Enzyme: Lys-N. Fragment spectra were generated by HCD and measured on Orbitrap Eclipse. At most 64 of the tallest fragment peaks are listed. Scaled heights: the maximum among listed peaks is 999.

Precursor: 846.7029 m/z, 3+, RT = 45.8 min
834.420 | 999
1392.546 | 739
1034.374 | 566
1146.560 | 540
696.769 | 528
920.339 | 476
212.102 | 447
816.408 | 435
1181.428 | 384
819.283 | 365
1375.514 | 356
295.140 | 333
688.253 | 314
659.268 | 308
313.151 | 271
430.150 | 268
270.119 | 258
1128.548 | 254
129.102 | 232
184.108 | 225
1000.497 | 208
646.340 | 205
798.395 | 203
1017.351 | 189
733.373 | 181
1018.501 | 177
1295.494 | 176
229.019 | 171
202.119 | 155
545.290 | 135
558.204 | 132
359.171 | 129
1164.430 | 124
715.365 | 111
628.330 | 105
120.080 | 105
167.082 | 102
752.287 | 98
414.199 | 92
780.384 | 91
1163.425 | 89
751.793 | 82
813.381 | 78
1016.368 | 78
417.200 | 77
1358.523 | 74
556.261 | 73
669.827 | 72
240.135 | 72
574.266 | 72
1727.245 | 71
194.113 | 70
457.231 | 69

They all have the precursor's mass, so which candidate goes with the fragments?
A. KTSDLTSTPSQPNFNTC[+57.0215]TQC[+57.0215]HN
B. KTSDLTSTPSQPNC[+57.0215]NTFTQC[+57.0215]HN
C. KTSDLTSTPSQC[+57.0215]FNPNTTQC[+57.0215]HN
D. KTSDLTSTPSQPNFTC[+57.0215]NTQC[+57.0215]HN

The answer is A. A count of matched b and y ions gives 17 for A, 14 for B, 12 for C and 15 for D.

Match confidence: 99%
Peak identities: b_8 = 834.420 | y_11 = 1392.546 | y_8 = 1034.374 | b_11 = 1146.560 | y_11^2 = 696.769 | y_7 = 920.339 | internal PN = 212.102 | b_8-H2O = 816.408 | y_9 = 1181.428 | y_6 = 819.283 | y_11-NH3 = 1375.514 | internal PSQ-H2O = 295.140 | y_11-NH3^2 = 688.253 | y_5 = 659.268 | internal PSQ = 313.151 | y_3 = 430.150 | y_2 = 270.119 | b_11-H2O = 1128.548 | internal PN-CO = 184.108 | b_10-H2O = 1000.497 | b_6 = 646.340 | y_8-NH3 = 1017.351 | b_7 = 733.373 | b_10 = 1018.501 | y_10 = 1295.494 | b_5 = 545.290 | y_4 = 558.204 | internal PNF = 359.171 | y_9-NH3 = 1164.430 | b_7-H2O = 715.365 | b_6-H2O = 628.330 | imm(F) = 120.080 | y_12-NH3^2 = 752.287 | b_4-H2O = 414.199 | y_9-H2O = 1163.425 | y_12-H2O^2 = 751.793 | y_8-H2O = 1016.368 | internal TSDL = 417.200 | internal PNFNT = 574.266 | b_9-H2O^2 = 457.231